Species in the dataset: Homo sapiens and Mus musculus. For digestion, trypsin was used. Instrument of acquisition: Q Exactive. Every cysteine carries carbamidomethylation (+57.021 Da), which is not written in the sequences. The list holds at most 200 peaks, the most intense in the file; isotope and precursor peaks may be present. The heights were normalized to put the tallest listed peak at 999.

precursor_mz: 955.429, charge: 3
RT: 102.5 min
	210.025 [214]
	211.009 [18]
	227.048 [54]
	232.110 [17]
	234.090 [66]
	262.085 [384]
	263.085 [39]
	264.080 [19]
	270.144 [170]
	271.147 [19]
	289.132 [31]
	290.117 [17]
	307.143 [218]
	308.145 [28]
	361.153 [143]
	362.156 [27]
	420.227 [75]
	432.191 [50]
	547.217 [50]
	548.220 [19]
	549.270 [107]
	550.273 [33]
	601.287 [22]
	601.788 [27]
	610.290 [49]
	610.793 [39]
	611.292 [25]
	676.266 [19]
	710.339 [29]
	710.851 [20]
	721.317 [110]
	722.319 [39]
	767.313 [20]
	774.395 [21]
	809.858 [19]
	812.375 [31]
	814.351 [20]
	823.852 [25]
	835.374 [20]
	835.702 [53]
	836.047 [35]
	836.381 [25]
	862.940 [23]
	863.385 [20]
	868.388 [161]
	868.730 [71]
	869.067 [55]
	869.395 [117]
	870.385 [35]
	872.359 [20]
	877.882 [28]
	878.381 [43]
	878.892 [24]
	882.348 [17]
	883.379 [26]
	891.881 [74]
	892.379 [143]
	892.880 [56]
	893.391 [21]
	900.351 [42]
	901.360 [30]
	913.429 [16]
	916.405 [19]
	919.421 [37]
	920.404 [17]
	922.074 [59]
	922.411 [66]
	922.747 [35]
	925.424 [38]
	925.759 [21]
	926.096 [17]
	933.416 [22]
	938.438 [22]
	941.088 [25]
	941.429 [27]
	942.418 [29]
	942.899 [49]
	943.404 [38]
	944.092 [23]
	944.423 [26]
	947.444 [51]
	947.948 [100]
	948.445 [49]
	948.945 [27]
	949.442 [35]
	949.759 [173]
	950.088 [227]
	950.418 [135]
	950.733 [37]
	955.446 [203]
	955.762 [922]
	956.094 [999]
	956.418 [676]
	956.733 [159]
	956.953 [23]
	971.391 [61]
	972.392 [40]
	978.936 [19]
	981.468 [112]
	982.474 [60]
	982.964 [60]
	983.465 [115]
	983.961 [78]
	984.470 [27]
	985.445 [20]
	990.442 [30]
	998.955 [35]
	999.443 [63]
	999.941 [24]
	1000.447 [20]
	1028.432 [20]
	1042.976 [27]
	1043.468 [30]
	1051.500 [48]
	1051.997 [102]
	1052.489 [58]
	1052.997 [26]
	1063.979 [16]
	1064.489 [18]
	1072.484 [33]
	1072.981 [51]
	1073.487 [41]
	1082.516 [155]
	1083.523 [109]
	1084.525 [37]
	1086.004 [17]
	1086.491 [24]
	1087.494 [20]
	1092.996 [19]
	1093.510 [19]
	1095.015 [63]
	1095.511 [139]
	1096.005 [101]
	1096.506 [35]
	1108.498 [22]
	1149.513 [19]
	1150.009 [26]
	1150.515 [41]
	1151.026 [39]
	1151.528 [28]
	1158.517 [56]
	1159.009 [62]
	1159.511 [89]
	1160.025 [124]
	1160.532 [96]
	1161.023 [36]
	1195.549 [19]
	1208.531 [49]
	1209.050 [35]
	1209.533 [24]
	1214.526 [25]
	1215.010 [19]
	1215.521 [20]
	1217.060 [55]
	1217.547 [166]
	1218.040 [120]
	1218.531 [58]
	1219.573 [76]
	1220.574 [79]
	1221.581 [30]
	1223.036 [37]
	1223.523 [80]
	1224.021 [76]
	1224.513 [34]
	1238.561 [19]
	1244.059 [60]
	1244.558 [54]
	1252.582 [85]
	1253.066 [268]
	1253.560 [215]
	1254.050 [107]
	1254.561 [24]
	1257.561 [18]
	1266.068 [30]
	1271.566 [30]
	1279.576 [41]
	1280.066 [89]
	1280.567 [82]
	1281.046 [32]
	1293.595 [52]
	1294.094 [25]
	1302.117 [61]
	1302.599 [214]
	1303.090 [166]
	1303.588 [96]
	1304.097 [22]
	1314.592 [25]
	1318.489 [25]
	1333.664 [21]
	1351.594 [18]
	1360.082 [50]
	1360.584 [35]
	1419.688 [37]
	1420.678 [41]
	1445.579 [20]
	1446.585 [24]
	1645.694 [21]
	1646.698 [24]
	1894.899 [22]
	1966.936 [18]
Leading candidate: TCVADESHAGCEKSLHTLFGDELCK [99%]
PTMs: only the fixed ones; Calculated monoisotopic mass: 2863.2575 Da; Share of listed intensity explained: 47%; From protein: Albumin (ALB, P02769); Species: Bos taurus; Observed mass: 2863.265 Da; Order taken from the database: T1-C2, G10-E12, S14-L15, G20-D21, C24-K25
Ion assignments:
262.085	b2
950.088	precursor-NH3+++ isotope
307.143	y2
949.759	precursor-NH3+++
868.388	y7
1082.516	y9
361.153	b3
892.379	b16++ isotope
1095.511	y19++ isotope
950.418	precursor-NH3+++ 2nd isotope
869.395	y7 isotope
983.465	y17++ isotope
981.468	y8
721.317	y6
1083.523	y9 isotope
549.270	y4
1051.997	y18++ isotope
1096.005	y19++ 2nd isotope
947.948	y16++ isotope
1280.066	b23++ isotope
1159.511	b21++ 2nd isotope
1252.582	y22++
1280.567	b23++ 2nd isotope
1220.574	y10 isotope
983.961	y17++ 2nd isotope
1219.573	y10
420.227	y3
891.881	b16++
234.090	a2
1095.015	y19++
1159.009	b21++ isotope
971.391	b9
1302.117	y23++
1244.059	y22-NH3++
982.964	y17++
982.474	y8 isotope
1052.489	y18++ 2nd isotope
892.880	b16++ 2nd isotope
1158.517	b21++
1217.060	y21++
1244.558	y22-NH3++ isotope
835.702	y22+++ isotope
1293.595	y23-NH3++
947.444	y16++
1072.981	b19++ isotope
547.217	b5
432.191	b4
610.290	y10++
948.445	y16++ 2nd isotope
1208.531	y21-NH3++
1051.500	y18++
900.351	b8
1150.515	y20-H2O++
1279.576	b23++
1073.487	b19++ 2nd isotope
972.392	b9 isotope
610.793	y10++ isotope
1151.026	y20-H2O++ isotope
722.319	y6 isotope
1084.525	y9 2nd isotope
1223.036	b22++
1419.688	y12
1096.506	y19++ 3rd isotope
998.955	b18++
1072.484	b19++
550.273	y4 isotope
289.132	y2-H2O
901.360	b8 isotope
1221.581	y10 2nd isotope
990.442	b18-NH3++
942.418	b17++
710.339	y12++
308.145	y2 isotope
1151.528	y20-H2O++ 2nd isotope
948.945	y16++ 3rd isotope
601.788	y10-NH3++
1042.976	y18-NH3++
984.470	y17++ 3rd isotope
362.156	b3 isotope
883.379	b16-NH3++
1052.997	y18++ 3rd isotope
1150.009	b21-H2O++ isotope
1294.094	y23-NH3++ isotope
611.292	y10++ 2nd isotope
1214.526	b22-NH3++
1646.698	b15 isotope
1086.491	y19-NH3++
1446.585	b13 isotope
933.416	b17-H2O++
938.438	y16-H2O++
601.287	y10-H2O++
1645.694	b15
774.395	y13++
1445.579	b13
872.359	a8
814.351	b15-H2O++
835.374	y22+++
676.266	b6
548.220	b5 isotope
1149.513	b21-H2O++
1064.489	b19-NH3++ isotope
1086.004	y19-H2O++
290.117	y2-NH3
882.348	b8-H2O
1063.979	b19-NH3++